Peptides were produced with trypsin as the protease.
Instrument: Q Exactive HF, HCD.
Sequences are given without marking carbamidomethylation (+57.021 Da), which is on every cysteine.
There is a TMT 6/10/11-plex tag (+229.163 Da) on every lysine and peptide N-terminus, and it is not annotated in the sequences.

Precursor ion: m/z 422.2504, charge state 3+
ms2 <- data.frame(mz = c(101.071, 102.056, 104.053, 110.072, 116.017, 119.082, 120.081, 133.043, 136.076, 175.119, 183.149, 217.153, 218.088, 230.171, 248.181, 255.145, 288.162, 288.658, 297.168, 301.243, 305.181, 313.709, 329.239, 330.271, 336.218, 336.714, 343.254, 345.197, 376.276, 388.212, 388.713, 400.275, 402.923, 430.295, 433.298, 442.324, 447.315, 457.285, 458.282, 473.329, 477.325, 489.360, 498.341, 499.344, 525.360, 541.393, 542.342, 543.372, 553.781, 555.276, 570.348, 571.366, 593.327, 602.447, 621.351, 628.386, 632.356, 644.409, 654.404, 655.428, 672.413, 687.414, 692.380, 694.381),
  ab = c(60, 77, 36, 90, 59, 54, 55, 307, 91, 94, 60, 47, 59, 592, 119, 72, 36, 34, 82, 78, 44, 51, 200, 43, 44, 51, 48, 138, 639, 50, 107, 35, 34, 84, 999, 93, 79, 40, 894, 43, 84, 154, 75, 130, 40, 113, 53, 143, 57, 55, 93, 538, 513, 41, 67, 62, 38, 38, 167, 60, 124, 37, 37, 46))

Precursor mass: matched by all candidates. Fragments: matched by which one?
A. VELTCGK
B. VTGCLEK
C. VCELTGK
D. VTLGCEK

Option A: VELTCGK. Compare the matched b and y ions: 10 for A, 2 for B, 4 for C and 3 for D.

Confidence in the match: 0.99
Marked peaks: imm. E = 102.056, imm. C(cam) = 133.043, y2++ = 217.153, cleaved tag = 230.171, y3-NH3++ = 288.658, y3++ = 297.168, a1+ = 301.243, b1+ = 329.239, y1+ = 376.276, y2+ = 433.298, b2+ = 458.282, a3+ = 543.372, b3+ = 571.366, y3+ = 593.327, b4-H2O+ = 654.404, b4+ = 672.413, y4+ = 694.381